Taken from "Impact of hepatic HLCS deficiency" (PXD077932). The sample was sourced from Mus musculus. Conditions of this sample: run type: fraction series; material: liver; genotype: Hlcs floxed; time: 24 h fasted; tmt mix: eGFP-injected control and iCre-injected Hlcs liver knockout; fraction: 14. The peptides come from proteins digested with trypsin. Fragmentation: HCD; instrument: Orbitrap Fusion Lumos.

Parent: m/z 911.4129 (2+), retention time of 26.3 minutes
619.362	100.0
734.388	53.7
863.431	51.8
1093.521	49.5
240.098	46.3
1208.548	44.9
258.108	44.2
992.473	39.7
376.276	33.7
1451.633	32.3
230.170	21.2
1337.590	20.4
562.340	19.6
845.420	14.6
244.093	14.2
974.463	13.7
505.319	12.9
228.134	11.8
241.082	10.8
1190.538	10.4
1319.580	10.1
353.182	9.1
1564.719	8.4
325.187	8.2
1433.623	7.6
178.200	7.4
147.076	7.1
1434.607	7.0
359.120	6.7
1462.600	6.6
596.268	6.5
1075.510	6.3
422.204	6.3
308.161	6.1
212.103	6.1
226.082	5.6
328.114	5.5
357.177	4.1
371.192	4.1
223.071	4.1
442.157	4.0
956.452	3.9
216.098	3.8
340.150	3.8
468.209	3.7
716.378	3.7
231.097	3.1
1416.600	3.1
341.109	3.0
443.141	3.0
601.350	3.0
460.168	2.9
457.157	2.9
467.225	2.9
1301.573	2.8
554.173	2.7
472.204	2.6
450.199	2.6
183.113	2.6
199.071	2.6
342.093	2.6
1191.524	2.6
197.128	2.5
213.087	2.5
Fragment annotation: 376.276 [y1]; 505.319 [y2]; 562.340 [y3]; 619.362 [y4]; 734.388 [y5]; 863.431 [y6]; 992.473 [y7]; 1093.521 [y8]; 1208.548 [y9]; 1337.590 [y10]; 1451.633 [y11]; 1564.719 [y12]; 258.108 [b2]; 371.192 [b3]; 601.350 [y4-H2O]; 716.378 [y5-H2O]; 845.420 [y6-H2O]; 974.463 [y7-H2O]; 1075.510 [y8-H2O]; 1190.538 [y9-H2O]; 1191.524 [y9-NH3]; 1319.580 [y10-H2O]; 1433.623 [y11-H2O]; 1434.607 [y11-NH3]; 240.098 [b2-H2O]; 241.082 [b2-NH3]; 353.182 [b3-H2O]; 467.225 [b4-H2O]; 468.209 [b4-NH3]; 596.268 [b5-H2O]; 213.087 [TE-H2O internal]; 216.098 [NE-CO internal]; 226.082 [NE-H2O internal]; 228.134 [IN internal]; 231.097 [TE internal]; 244.093 [NE internal]; 341.109 [NED-H2O internal]; 357.177 [INE internal]; 359.120 [NED internal]; 460.168 [NEDT internal]; 472.204 [INED internal]; 230.170 [tag ion]
Rank 1: EQINEDTEEDGGEK(+229.16) 99%
Elemental formula: C70[13C]4H117N18[15N]O34 | Theoretical neutral mass: 1820.8115 Da | Precursor error: -0.1 ppm | Share of listed intensity explained: 89% | Source protein: High mobility group nucleosome-binding domain-containing protein 5 (Hmgn5, Q9JL35) | Residues: 99-112 | Organism: Mus musculus | Precursor neutral mass: 1820.811 Da